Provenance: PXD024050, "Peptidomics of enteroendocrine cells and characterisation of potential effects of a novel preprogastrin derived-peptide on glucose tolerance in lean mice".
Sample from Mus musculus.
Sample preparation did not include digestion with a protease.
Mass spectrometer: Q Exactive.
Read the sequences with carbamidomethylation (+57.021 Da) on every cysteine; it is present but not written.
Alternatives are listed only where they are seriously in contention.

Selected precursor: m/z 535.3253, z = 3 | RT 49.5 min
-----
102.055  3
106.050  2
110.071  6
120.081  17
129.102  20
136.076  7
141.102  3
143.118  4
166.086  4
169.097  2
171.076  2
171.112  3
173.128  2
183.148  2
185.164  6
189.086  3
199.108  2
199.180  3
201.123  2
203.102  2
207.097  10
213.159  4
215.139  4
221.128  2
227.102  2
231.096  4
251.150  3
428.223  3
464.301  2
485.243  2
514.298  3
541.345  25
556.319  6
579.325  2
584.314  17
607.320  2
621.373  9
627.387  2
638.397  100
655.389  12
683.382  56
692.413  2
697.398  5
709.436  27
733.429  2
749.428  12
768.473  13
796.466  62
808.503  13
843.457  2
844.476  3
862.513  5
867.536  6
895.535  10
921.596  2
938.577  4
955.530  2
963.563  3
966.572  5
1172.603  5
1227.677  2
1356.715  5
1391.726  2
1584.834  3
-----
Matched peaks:
541.345	y5+
638.397	y6+ +P
709.436	y7+ +A
808.503	y8+ +V
428.223	b4+
485.243	b5+ +G
584.314	b6+ +V
683.382	b7+ +V
796.466	b8+ +L
895.535	b9+ +V
966.572	b10+ +A
621.373	y6-NH3+
692.413	y7-NH3+
120.081	b2-NH3++
556.319	a6+
655.389	a7+
768.473	a8+
867.536	a9+
938.577	a10+
141.102	AP-CO internal
143.118	VA-CO internal
169.097	AP internal
171.112	VA internal
185.164	VL-CO internal
213.159	VL internal
Interpretation: VRGDGVVLVAPPLRVG (high)
Monoisotopic mass: 1602.9570 Da; Matched intensity: 73%; Cleavages seen: 8 of 15; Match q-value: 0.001; From protein: U6 snRNA-associated Sm-like protein LSm3 (Lsm3, P62311); Location: 87-102; Organism: Mus musculus; Precursor neutral mass: 1602.954 Da; Order not fixed by the main ion series: V1-D4, P12-G16